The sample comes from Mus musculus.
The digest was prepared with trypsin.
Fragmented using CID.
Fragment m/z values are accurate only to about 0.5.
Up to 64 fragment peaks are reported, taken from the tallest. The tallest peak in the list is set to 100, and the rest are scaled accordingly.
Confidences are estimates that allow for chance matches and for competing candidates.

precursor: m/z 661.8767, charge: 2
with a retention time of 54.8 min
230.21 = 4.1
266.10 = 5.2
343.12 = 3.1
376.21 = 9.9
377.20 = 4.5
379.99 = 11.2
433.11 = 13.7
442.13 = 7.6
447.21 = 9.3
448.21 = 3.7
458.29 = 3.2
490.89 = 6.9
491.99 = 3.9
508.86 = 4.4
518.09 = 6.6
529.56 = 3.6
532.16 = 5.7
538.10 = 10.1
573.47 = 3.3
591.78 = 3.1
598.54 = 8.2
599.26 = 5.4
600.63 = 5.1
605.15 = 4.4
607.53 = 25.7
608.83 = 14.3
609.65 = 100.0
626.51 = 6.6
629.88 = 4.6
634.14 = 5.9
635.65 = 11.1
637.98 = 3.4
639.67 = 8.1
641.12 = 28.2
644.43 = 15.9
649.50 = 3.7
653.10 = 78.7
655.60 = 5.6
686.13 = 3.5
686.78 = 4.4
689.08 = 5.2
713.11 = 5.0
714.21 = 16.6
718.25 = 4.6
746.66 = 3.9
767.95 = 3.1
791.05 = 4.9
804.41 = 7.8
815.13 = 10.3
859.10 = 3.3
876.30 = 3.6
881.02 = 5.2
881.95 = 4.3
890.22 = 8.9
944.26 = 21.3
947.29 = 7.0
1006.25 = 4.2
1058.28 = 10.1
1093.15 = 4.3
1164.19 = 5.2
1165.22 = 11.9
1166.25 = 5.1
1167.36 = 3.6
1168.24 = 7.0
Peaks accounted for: y1+ (376.21), y2+ (433.11), y3+ (532.16), y4+ (718.25), y7+ (1006.25), b4+ (605.15), b6+ (890.22), b7+ (947.29), precursor-H2O++ (653.10)
Ranked matches: {"[+229.1629]-SSSNWVGK[+229.1629]": "99%"}
Formula: C53[13C]8H97N13[15N]2O17
Calculated mass: 1321.7396 Da
Cleavages seen: 5 of 7
Measured neutral mass: 1321.739 Da